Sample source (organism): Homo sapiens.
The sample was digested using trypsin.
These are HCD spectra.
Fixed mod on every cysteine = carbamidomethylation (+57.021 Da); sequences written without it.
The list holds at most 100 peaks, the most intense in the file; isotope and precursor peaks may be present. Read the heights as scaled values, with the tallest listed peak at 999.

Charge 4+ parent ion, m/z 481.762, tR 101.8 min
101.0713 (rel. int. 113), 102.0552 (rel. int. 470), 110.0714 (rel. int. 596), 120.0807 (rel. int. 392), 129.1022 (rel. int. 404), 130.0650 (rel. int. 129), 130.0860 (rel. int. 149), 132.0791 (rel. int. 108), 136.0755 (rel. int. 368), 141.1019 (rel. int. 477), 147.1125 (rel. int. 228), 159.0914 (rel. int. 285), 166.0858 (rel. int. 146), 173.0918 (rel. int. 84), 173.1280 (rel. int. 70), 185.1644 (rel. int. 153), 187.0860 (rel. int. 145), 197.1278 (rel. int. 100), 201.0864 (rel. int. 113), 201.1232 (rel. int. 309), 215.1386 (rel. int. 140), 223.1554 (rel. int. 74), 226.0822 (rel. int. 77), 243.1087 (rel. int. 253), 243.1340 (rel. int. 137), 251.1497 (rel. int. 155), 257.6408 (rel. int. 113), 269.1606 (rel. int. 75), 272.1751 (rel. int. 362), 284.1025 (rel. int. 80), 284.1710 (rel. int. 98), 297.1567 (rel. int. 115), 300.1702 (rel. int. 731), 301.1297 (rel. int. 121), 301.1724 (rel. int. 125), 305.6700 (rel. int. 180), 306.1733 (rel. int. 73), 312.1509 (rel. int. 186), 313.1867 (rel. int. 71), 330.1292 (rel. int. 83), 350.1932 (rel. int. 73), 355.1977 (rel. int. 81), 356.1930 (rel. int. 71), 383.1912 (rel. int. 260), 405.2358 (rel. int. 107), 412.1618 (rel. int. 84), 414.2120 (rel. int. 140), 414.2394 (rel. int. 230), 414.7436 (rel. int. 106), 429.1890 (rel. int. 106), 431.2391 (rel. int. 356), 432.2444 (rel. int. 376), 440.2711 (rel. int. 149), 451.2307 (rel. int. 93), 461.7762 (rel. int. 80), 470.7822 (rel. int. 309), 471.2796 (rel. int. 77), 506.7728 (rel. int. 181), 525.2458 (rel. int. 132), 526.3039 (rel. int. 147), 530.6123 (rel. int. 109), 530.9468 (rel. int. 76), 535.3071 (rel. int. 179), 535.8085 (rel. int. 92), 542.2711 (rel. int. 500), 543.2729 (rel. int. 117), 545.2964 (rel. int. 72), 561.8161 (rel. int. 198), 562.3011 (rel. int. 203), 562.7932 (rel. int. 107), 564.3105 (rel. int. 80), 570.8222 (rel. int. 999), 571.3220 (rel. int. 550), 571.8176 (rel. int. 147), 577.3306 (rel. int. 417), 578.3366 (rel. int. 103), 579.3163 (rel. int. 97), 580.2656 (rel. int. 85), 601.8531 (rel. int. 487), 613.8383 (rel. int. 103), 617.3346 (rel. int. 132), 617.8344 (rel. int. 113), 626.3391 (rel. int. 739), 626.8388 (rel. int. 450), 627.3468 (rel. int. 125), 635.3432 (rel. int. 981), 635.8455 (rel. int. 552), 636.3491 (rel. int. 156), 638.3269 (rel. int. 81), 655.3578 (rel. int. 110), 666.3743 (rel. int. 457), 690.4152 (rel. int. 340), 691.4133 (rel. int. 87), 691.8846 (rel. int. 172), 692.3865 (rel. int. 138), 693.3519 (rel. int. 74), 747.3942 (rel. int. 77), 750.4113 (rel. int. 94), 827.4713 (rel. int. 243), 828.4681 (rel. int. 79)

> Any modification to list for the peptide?
The answer is no.

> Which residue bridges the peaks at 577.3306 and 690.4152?
The observed gap, 113.0846, agrees with the residue mass of leucine or isoleucine (L/I), 113.0841.

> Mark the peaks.
147.11 is y1 | 284.17 is y2 | 440.27 is y3 | 577.33 is y4 | 690.42 is y5 | 827.47 is y6 | 414.24 is y6++ | 470.78 is y7++ | 535.31 is y8++ | 570.82 is y9++ | 635.34 is y10++ | 691.88 is y11++ | 300.17 is b2 | 414.21 is b3 | 542.27 is b4 | 655.36 is b5 | 129.10 is y1-H2O | 130.09 is y1-NH3 | 561.82 is y9-H2O++ | 626.34 is y10-H2O++ | 747.39 is y12-NH3++ | 525.25 is b4-NH3 | 638.33 is b5-NH3 | 272.18 is a2 | 173.09 is internal EA-CO | 201.09 is internal EA | 215.14 is internal LE-CO | 223.16 is internal IH-CO | 243.11 is internal NQ | 243.13 is internal LE | 251.15 is internal IH | 301.13 is internal WN | 330.13 is internal EAE | 356.19 is internal NQL | 429.19 is internal WNQ | 451.23 is internal AEIH | 101.07 is Q immonium | 102.06 is E immonium | 110.07 is H immonium | 159.09 is W immonium | 301.17 is b2 isotope | 414.74 is y6++ isotope | 471.28 is y7++ isotope | 535.81 is y8++ isotope | 543.27 is b4 isotope | 571.32 is y9++ isotope | 578.34 is y4 isotope | 626.84 is y10-H2O++ isotope | 635.85 is y10++ isotope | 636.35 is y10++ 2nd isotope | 691.41 is y5 isotope | 692.39 is y11++ isotope | 828.47 is y6 isotope

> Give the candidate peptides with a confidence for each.
LWNQLEAEIHLHRHK
Match confidence: very strong, 99%
Also possible: none